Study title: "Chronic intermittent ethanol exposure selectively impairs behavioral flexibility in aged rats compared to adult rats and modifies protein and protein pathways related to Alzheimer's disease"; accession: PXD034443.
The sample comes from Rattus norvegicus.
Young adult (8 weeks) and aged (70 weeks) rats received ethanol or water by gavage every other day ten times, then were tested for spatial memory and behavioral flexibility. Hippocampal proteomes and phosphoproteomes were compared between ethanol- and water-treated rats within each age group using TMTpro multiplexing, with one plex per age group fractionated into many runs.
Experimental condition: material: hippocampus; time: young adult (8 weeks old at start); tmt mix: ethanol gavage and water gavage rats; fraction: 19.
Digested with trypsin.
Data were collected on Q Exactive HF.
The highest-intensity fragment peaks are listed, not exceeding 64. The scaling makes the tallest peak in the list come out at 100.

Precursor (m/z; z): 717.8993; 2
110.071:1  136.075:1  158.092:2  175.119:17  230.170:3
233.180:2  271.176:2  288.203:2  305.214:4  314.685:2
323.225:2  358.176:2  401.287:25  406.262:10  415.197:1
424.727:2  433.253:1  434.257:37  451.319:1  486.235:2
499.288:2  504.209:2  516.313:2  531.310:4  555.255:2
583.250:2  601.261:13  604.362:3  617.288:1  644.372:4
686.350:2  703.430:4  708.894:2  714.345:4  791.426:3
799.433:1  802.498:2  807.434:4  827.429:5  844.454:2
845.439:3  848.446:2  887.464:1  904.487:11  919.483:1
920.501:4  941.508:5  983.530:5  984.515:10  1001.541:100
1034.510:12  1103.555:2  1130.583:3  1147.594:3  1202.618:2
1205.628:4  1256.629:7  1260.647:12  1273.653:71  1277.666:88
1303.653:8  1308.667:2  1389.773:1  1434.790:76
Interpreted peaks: 136.08 (immonium Y), 158.09 (y1-NH3), 175.12 (y1), 271.18 (y2-NH3), 288.20 (y2), 305.21 (whole tag), 358.18 (internal PPY), 401.29 (y3), 406.26 (a1), 415.20 (internal PPYG), 434.26 (b1), 486.24 (internal PPYGA), 499.29 (y4-NH3), 504.21 (internal PYGAD), 516.31 (y4), 531.31 (b2), 601.26 (internal PPYGAD), 617.29 (internal PYGADI), 644.37 (y6), 708.89 (prec-H2O²⁺), 791.43 (b4), 807.43 (y7), 848.45 (b5), 887.46 (y8-NH3), 904.49 (y8), 919.48 (b6), 983.53 (y9-H2O), 984.52 (y9-NH3), 1001.54 (y9), 1034.51 (b7), 1147.59 (b8), 1434.79 (prec)
Putative IDs:
1) [TMTpro]-EPPYGADILR - almost certain
Modified residues: a TMTpro tag on the N-terminus; Precursor error: +0.1 ppm; Source protein: Isoleucine--tRNA ligase, mitochondrial (Iars2, A0A0G2K261); Taxon: Rattus norvegicus